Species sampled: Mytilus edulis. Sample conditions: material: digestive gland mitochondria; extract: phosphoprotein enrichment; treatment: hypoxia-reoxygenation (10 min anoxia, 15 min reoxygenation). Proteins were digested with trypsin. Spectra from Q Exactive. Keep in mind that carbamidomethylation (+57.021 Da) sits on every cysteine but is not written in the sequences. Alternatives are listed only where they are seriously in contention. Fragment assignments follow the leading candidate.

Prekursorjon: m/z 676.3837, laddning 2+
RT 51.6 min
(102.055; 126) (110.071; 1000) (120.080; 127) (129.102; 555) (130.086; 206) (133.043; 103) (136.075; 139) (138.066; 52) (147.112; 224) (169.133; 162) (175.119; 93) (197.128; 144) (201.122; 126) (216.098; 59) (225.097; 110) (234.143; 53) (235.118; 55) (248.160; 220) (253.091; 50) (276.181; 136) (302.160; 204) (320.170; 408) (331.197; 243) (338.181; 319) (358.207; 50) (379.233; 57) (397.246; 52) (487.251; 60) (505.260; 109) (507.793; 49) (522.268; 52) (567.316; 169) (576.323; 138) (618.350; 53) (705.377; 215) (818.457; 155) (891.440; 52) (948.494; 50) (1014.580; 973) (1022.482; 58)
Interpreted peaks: 110.071 = imm H | 1014.580 = y9 | 129.102 = y1-H2O | 320.170 = b3-H2O | 338.181 = b3 | 147.112 = y1 | 248.160 = y2 | 705.377 = y6 | 130.086 = y1-NH3 | 567.316 = y10-H2O++ | 169.133 = int PV-CO | 818.457 = y7 | 197.128 = int PV | 576.323 = y10++ | 102.055 = imm E | 201.122 = b2 | 225.097 = int SH | 505.260 = y4 | 487.251 = y4-H2O | 235.118 = int HP | 618.350 = y5 | 397.246 = int PVLS | 358.207 = y3-H2O | 507.793 = y9++
Plausible peptides:
  LSHPVLSIEQTK	0.99
Modified residues: none; Formula: C60H102N16O19; Calculated monoisotopic mass: 1350.7507 Da; Precursor mass error: +1.6 ppm; Intensity explained: 79%; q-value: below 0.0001; Measured neutral mass: 1350.753 Da; Order not shown by the fragments: L1-S2, P4-V5, E9-Q10